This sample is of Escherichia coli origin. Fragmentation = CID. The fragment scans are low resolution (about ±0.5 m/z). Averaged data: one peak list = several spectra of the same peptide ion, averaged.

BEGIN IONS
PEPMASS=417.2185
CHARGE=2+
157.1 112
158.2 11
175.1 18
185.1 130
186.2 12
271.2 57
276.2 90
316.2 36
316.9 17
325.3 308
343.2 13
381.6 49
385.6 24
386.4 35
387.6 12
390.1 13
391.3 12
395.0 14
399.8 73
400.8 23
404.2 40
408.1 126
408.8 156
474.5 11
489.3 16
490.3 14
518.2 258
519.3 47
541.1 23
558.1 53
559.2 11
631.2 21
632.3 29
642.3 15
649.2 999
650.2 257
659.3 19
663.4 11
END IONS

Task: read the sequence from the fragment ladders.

Charge 2+ and m/z 417.2185 put the neutral mass of the precursor at 832.422 Da.

y ladder (C-terminus first), start = water + proton (19.018):
y1 175.1: +156.1 = R
y2 276.2: +101.1 = T
y3 404.2: +128.0 = K/Q
y4 518.2: +114.0 = N
y5 649.2: +131.0 = M
Gap between the last y ion and the whole peptide (MH+): 184.2 = a gap consistent with A + L/I, or P + S

Start at 1.007 (a proton) and follow the b series from the N-terminus:
b2 185.1: +184.1 = a gap consistent with A + L/I, or P + S
b3 316.2: +131.1 = M
b5 558.1: +241.9 = a gap consistent with E + L/I, or K/Q + N
b6 659.3: +101.2 = T
Remainder from the last b ion to MH+ minus water: 156.1 = R

So far the sequence reads (184.1 Da)MN(K/Q)TR, with masses in place of the unread parts.

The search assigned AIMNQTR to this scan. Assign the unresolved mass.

184.1 = AI (calculated 184.121)
Peptide mass: 832.423 Da (calculated).

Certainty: 99%
Explained peaks:
a2 or y1-H2O	157.1
y1	175.1
b2	185.1
y2	276.2
b3	316.2
y5²⁺	325.3
y6²⁺	381.6
y3	404.2
p-H2O²⁺	408.1
y4	518.2
y4 isotope	519.3
b5	558.1
b5 isotope	559.2
y5-H2O	631.2
y5-NH3	632.3
y5	649.2
y5 isotope	650.2
b6	659.3